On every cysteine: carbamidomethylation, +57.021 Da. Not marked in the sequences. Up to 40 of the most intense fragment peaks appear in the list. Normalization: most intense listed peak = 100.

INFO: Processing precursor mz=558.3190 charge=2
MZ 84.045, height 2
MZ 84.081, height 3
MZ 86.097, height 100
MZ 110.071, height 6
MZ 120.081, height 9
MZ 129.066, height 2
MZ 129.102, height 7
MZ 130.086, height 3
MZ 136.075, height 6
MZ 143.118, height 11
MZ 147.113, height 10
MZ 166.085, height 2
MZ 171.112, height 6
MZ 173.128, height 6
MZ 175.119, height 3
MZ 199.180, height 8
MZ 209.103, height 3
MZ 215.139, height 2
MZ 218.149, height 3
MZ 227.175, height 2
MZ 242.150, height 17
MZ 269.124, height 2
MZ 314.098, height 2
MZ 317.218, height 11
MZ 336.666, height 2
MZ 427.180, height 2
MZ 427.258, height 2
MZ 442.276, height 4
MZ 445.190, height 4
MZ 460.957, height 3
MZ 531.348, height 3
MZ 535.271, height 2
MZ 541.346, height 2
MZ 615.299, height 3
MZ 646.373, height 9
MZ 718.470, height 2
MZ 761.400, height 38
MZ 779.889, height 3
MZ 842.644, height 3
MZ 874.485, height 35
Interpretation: AGIIDDTIVAK
Confidence in the match: very strong, 99%
Mods: none | Molecular formula: C49H86N12O17 | Monoisotopic mass: 1114.6234 Da | Cleavages seen: 8 of 10 | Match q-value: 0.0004
Assigned peaks: K-NH3 immonium (84.081), L/I immonium (86.097), b2 (129.066), y1-H2O (129.102), y1-NH3 (130.086), int. GI-CO (143.118), y1 (147.113), int. GI (171.112), int. II-CO (199.180), int. TI (215.139), y2 (218.149), int. II (227.175), b3 (242.150), y3 (317.218), int. IDDT (445.190), y5 (531.348), y6 (646.373), y7 (761.400), y8 (874.485)

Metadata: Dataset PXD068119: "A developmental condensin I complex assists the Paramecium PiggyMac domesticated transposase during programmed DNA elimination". Sampled organism(s): Paramecium tetraurelia. Proteolysis: trypsin. MS instrument: timsTOF Pro 2.